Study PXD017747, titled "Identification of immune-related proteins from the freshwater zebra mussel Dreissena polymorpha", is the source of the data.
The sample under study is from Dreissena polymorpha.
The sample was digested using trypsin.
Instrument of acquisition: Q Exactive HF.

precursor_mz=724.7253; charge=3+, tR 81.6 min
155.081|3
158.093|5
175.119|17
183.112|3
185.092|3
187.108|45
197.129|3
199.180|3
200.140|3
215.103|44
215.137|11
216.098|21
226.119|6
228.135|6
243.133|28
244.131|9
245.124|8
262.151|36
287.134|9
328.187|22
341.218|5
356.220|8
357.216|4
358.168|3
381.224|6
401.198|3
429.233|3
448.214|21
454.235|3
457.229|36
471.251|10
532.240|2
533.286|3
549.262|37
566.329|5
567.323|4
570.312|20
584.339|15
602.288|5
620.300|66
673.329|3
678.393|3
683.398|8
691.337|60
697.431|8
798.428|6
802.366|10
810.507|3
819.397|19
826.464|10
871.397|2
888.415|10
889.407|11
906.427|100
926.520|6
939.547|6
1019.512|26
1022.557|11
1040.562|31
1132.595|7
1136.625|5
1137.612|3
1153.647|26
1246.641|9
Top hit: DVLEILDKNLISQAATGESR 0.99
Modifications: none; Chemical formula: C92H158N26O34; Mass error: +4.9 ppm; Intensity explained: 89%; Cleavages seen: 17 of 19; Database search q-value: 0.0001; From protein: 14-3-3 protein epsilon (DPMN_015430, A0A9D4NB14); Protein's organism: Dreissena polymorpha; Precursor neutral mass: 2171.154 Da; Residues whose order the peaks leave open: D1-V2, G17-E18
Annotation:
158.09: y1-NH3
175.12: y1
187.11: a2
200.14: internal-NL-CO
215.10: b2
215.14: internal-LE-CO
216.10: y4-NH3++
228.14: internal-NL
243.13: internal-LE
244.13: internal-DK
245.12: y2-NH3
262.15: y2
287.13: internal-SQA
328.19: b3
341.22: internal-NLI
356.22: internal-LEI
357.22: internal-LDK
401.20: y8-H2O++
429.23: a4
448.21: y4
457.23: b4
532.24: y5-NH3
549.26: y5
570.31: b5
602.29: y6-H2O
620.30: y6
673.33: y7-H2O
683.40: b6
691.34: y7
798.43: b7
802.37: y8-NH3
819.40: y8
888.42: y9-H2O
889.41: y9-NH3
906.43: y9
926.52: b8
1019.51: y10
1022.56: b9-H2O
1040.56: b9
1132.60: y11
1136.63: b10-NH3
1153.65: b10
1246.64: y12